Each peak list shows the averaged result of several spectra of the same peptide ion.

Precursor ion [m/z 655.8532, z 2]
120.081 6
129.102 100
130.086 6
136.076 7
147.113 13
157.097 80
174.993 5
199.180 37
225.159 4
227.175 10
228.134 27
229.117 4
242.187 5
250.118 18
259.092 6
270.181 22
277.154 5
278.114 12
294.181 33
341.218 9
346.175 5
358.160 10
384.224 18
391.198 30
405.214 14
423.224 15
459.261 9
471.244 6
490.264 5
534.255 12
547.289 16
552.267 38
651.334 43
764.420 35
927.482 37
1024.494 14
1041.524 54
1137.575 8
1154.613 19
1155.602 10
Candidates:
#1 [+43.0058]-LINYLVEEFK [very high]
Mods: carbamylation on the N-terminus
Share of listed intensity explained: 90%
Bond coverage: 9 of 9
Source protein: Chaperone protein DnaK (dnaK, P0A6Y8)
Location: 236-245
Protein's organism: Escherichia coli
Explained peaks: imm(F) 120.081, a1 129.102, y1-NH3 130.086, imm(Y) 136.076, y1 147.113, b1 157.097, int. IN 228.134, int. VE 229.117, a2 242.187, int. NY-CO 250.118, int. EE 259.092, b2 270.181, y2-NH3 277.154, int. NY 278.114, y2 294.181, int. VEE 358.160, b3 384.224, int. INY 391.198, y3-H2O 405.214, y3 423.224, int. LVEE 471.244, int. NYLV 490.264, y4-H2O 534.255, b4 547.289, y4 552.267, y5 651.334, y6 764.420, y7 927.482, y8-NH3 1024.494, y8 1041.524, y9-NH3 1137.575, y9 1154.613, y9 13C 1155.602

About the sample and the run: Species sampled: Escherichia coli. Method used for fragmentation: HCD.